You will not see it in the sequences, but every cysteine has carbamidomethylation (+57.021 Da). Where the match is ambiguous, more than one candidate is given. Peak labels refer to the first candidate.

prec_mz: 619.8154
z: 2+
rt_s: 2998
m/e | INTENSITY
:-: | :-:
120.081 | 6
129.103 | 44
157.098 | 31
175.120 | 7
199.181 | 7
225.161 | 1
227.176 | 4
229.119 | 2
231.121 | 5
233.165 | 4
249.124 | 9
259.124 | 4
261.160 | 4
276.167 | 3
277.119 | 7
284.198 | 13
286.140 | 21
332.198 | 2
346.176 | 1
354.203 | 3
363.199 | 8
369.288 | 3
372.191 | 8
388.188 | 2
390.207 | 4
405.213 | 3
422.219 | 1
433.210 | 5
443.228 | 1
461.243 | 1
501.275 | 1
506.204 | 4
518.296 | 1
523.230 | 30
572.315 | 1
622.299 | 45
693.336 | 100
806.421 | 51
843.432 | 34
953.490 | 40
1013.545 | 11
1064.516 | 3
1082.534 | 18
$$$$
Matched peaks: {"y1 +R": 175.120, "y2 +T": 276.167, "y3 +S": 363.199, "y4 +C": 523.230, "y5 +V": 622.299, "y6 +A": 693.336, "y7 +L": 806.421, "y8 +F": 953.490, "y9 +E": 1082.534, "b2 +GV": 157.098, "b3 +E": 286.140, "b4 +F": 433.210, "b10": 1064.516, "y3-NH3": 346.176, "y4-NH3": 506.204, "a2": 129.103, "a4": 405.213, "internal VE": 229.119, "internal FL-CO": 233.165, "internal EF-CO": 249.124, "internal FL": 261.160, "internal EF": 277.119, "internal LAV": 284.198, "internal FLA": 332.198, "internal EFLA": 461.243, "imm. F": 120.081}
Candidate: GVEFLAVCSTR [confident, 99%]
Modifications: only the fixed ones
Calculated monoisotopic mass: 1237.6125 Da
Source protein: Peptidyl-prolyl cis-trans isomerase, hypothetical (BruAb1_0703, Q57E56)
Protein's organism: Brucella abortus
Measured neutral mass: 1237.616 Da
Stretches of unproven order: G1-V2

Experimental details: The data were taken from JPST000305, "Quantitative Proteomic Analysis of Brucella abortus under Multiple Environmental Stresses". Sample origin: Brucella abortus. The sample: strain: 104-M; material: cells. Enzyme used for proteolysis: trypsin. Note that the instrument was Q Exactive.